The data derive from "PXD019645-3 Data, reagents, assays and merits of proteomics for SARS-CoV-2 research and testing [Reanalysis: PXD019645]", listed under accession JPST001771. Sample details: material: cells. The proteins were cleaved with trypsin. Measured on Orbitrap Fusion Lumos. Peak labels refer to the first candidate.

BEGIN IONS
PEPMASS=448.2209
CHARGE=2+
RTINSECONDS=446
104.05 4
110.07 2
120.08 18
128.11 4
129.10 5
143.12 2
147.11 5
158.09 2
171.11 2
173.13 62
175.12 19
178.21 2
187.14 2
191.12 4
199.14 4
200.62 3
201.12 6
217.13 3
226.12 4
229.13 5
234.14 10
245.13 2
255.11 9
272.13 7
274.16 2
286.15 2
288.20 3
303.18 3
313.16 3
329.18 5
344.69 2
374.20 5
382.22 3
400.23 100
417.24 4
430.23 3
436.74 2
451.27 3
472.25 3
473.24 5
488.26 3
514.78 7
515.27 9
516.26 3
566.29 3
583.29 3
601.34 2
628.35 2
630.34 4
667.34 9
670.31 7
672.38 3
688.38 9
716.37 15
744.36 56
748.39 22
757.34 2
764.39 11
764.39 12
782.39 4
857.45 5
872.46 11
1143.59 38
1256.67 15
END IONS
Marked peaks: 175.12 (y1), 288.20 (y2), 451.27 (y3), 566.29 (y4), 667.34 (y5), 764.39 (y6), 158.09 (y1-NH3), 104.05 (imm. M)
ID: MPTDYIR - very likely, 90%
Calculated monoisotopic mass: 894.4269 Da
Precursor error: +0.3 ppm
Bonds covered: 6 of 6
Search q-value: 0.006